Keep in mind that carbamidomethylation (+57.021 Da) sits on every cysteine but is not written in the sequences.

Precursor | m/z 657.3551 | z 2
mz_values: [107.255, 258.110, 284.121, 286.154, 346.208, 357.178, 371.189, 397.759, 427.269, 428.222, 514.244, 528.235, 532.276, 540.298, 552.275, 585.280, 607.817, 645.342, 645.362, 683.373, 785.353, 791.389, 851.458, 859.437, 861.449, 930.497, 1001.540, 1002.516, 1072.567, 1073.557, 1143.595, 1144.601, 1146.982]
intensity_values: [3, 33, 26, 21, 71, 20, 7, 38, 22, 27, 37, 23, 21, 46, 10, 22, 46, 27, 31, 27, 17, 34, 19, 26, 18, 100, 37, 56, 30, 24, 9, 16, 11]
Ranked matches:
1) VAAAAADVLDAAQK	99%
PTMs: none | Chemical formula: C56H96N16O20 | Bonds covered: 9 of 13 | Measured neutral mass: 1312.696 Da | Order taken from the database: D7-V8, D10-A11, A12-K14
Fragment annotation: 258.110 [internal AAD], 346.208 [y3], 357.178 [internal AADV], 532.276 [y5], 552.275 [b7-H2O], 607.817 [y13++], 645.362 [y6], 859.437 [y8], 930.497 [y9], 1001.540 [y10], 1072.567 [y11], 1143.595 [y12]

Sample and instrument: This one is from Nicotiana benthamiana. Proteins were subjected to digestion with trypsin.